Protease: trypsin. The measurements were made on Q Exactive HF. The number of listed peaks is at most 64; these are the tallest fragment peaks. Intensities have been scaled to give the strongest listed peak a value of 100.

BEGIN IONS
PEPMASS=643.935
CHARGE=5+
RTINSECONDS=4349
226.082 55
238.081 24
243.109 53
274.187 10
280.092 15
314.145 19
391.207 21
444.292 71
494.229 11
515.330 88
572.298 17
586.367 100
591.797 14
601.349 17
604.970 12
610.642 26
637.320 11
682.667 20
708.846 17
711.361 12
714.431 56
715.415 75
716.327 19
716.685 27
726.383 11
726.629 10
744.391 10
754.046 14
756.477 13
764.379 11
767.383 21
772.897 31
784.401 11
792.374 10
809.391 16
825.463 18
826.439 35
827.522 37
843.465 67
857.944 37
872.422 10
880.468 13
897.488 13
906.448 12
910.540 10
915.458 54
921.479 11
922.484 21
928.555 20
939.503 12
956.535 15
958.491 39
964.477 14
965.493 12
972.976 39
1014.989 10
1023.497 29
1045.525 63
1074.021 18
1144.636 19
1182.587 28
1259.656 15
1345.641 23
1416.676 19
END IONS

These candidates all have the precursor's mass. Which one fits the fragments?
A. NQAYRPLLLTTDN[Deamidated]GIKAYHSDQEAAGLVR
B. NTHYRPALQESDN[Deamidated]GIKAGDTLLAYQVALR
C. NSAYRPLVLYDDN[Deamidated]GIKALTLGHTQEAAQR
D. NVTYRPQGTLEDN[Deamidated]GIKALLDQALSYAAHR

(A)

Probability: 0.99
Labelled peaks: y2 274.19, y4 444.29, y5 515.33, y6 586.37, y7 715.42, y8 843.47, y9 958.49, y10 1045.53, y11 1182.59, y11(2+) 591.80, y12 1345.64, y13 1416.68, y13(2+) 708.85, y14(2+) 772.90, y16(2+) 857.94, y16(3+) 572.30, y17(2+) 915.46, y17(3+) 610.64, y18(2+) 972.98, y19(2+) 1023.50, y19(3+) 682.67, y20(2+) 1074.02, y21(3+) 754.05, b2 243.11, b3 314.15, b8 956.54, y8-H2O 825.46, y8-NH3 826.44, y14-NH3(2+) 764.38, y17-H2O(2+) 906.45, y19-NH3(2+) 1014.99, b2-NH3 226.08, b8-NH3 939.50, internal-AYR 391.21